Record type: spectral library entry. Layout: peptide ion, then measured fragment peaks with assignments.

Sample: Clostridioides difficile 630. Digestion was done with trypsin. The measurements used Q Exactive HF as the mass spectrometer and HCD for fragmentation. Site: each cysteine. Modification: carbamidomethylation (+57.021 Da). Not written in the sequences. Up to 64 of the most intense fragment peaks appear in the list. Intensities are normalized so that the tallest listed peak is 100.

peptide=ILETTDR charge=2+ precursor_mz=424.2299
112.087|1 imm(R-NH3)
116.071|1
158.093|4 y1-NH3
175.119|31 y1
199.181|66 a2
211.276|5
215.139|6 internal-LE-CO
227.176|18 b2
243.134|4 internal-LE
273.119|5 y2-NH3
290.148|4 y2
305.988|1
314.136|2
374.169|4 y3-NH3
391.196|7 y3
448.219|2
475.216|2 y4-NH3
492.241|39 y4
492.320|2
577.263|5
603.274|28 y5-H2O
621.284|100 y5
690.349|1
698.349|1
716.362|2 y6-H2O
734.249|1
734.368|57 y6
734.518|2
Confidence in the match: almost certain

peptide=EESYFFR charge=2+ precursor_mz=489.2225
102.055|15 a1
110.072|5
120.081|51 imm(F)
129.066|9
129.102|13
130.050|4
131.119|8
133.043|10
136.076|87 imm(Y)
143.118|4
158.092|14 y1-NH3
167.081|9
175.119|47 y1
185.165|57
190.097|5
195.077|19
199.181|38
205.097|5
210.694|13
213.087|13
213.161|27
220.076|4
223.108|38 internal-SY-CO
227.175|15
231.098|22 a2
232.142|4
235.119|18
241.082|18 b2-H2O
249.123|14
251.103|4 internal-SY
252.108|10
267.148|11 internal-FF-CO
270.144|4
277.116|3
283.143|3
295.145|4 internal-FF
305.160|16 y2-NH3
305.996|3
322.188|45 y2
328.114|13 b3-H2O
340.186|5
388.713|3
389.211|5
428.263|29
434.221|3
445.171|14
452.233|11 y3-NH3
469.257|100 y3
513.241|9
525.281|3
542.311|18
543.307|16
569.783|9
632.316|30 y4
679.365|3
680.366|9
701.422|4
719.352|84 y5
776.414|20
777.422|31
791.428|4
848.396|5 y6
863.447|11
864.454|19
Confidence in the match: almost certain

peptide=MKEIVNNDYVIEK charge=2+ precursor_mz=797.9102
104.053|6 imm(M)
129.103|100 y1-H2O
129.114|2
130.087|10 y1-NH3
136.076|7 imm(Y)
147.113|15 y1
172.071|6
195.113|5
215.121|5
215.140|5 internal-EI-CO
229.093|2 internal-NN
240.135|10
243.135|5 internal-EI
244.166|7
258.145|21 y2-H2O
260.143|23 b2
263.138|2 internal-YV
268.130|5
276.156|14 y2
285.155|5
286.139|10
305.998|3
342.200|2 internal-EIV
344.122|4 internal-NND
353.218|2
371.174|7 b3-H2O
371.229|5 y3-H2O
389.185|34 b3
389.240|17 y3
393.140|2 internal-NDY
399.224|9
470.296|4 y4-H2O
474.272|4 a4
488.315|7 y4
492.212|2 internal-NDYV
498.295|2
502.267|12 b4
503.263|2
507.185|6 internal-NNDY
589.226|5
601.340|4 b5
606.255|9
651.371|10 y5
719.330|2
732.393|4 y12(2+)
732.890|5 y12(2+) iso1
766.392|2 y6
773.404|2
789.398|2 precursor-NH3(2+)
831.362|2
880.438|7 y7
944.450|4 b8
945.439|2
947.456|2
978.451|2
994.482|22 y8
1075.528|2 y9-H2O
1093.550|26 y9
1107.511|2 b9
1189.573|4 b10-NH3
1206.632|16 y10
1317.680|2 y11-H2O
1319.659|2 b11
1335.678|17 y11
Confidence in the match: almost certain

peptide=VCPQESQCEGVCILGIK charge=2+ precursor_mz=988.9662
115.087|18
117.103|42
129.103|13 y1-H2O
130.087|14 y1-NH3
133.043|11 imm(C(cam))
143.119|14
147.113|31 y1
198.124|19 internal-PQ-CO
226.093|4
226.119|100 internal-PQ
232.111|16 a2
243.080|22
258.109|4 internal-QE
260.107|39 b2
260.198|4 y2
305.992|9
317.218|51 y3
327.130|3
327.168|3
338.136|4
355.161|73 internal-PQE
386.150|11 internal-CPQ
424.184|5
430.303|40 y4
442.195|14 internal-PQES
459.222|5
485.219|3 b4
515.192|14 internal-CPQE
543.386|11 y5
552.246|4
553.224|3
570.249|16 internal-PQESQ
614.256|3 b5
701.294|4 b6
703.420|45 y6
712.275|4
730.280|5 internal-PQESQC
801.877|3 y14-H2O(2+)
802.499|5 y7
841.900|9
842.404|13
850.416|4 y15-H2O(2+)
850.905|18 y15-NH3(2+)
859.395|57
859.916|80
916.349|4
979.501|3
1015.417|11
1148.586|37 y10
1175.443|11 b10
1259.610|11 y11-NH3
1276.630|14 y11
1288.532|3
1346.648|3 y12-NH3
1363.668|46 y12
1401.589|3
1459.680|3
1474.719|3 y13-H2O
1492.720|34 y13
1571.728|3
1603.745|3 y14-NH3
1717.824|15 y15
1718.829|18 y15 iso1
1719.799|9
Confidence in the match: almost certain

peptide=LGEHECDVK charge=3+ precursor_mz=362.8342
102.055|11 imm(E)
110.072|52 imm(H)
120.081|35
127.050|12
129.102|100 y1-H2O
130.087|62 y1-NH3
136.076|8
141.066|8
147.113|88 y1
155.045|11
159.076|8
166.061|16
172.072|9
177.102|7
178.134|3
186.124|14
195.076|13
204.134|34
211.206|8
213.087|7
214.120|5
223.155|12
226.118|6
228.172|5 y2-H2O
234.124|14
241.083|8
246.181|62 y2
249.099|7
251.150|30
252.106|8
261.156|22
262.139|23
267.109|14
284.089|4
306.121|9 internal-GEH-H2O
306.166|65
309.120|7
324.132|16 internal-GEH
351.205|13
352.206|16
360.224|9
365.194|5
394.174|21 y6(2+)
409.210|4
423.242|7
453.173|11 internal-GEHE
457.243|7
465.218|3
466.230|27
474.268|37
487.206|16 y8(2+)
521.239|7 y4
534.276|4
542.166|33 internal-HECD
611.327|13
613.216|4
641.231|3
650.283|14 y5
653.200|6
693.197|4
710.209|4
728.230|44
787.341|9 y6
799.302|3
Confidence in the match: almost certain

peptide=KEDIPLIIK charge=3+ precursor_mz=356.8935
101.108|3 a1
114.091|3
129.103|49 y1-H2O
130.086|34 y1-NH3
144.128|2
147.113|68 y1
161.096|30
176.120|15
177.091|25
183.149|20 internal-IP-CO
197.165|5
199.181|36 internal-LI-CO
201.123|3
209.911|6
209.936|13
211.145|31 internal-IP
227.176|21 internal-LI
229.634|14
240.134|13 b2-H2O
241.118|4 b2-NH3
242.077|4
242.186|5 y2-H2O
245.076|3 internal-ED
249.185|100
258.145|21 b2
260.197|50 y2
285.008|4
287.008|34
292.214|15 y5(2+)
300.156|84
305.983|4
309.157|3
324.229|25 internal-IPL
325.883|2
327.164|5
354.762|2
355.161|10 b3-H2O
359.029|10
373.172|34 b3
373.281|32 y3
390.199|14
441.233|3
458.263|17 a4
468.246|11 b4-H2O
469.234|4 b4-NH3
470.227|11
486.258|63 b4
486.366|31 y4
583.311|9 b5
583.419|14 y5
Confidence in the match: almost certain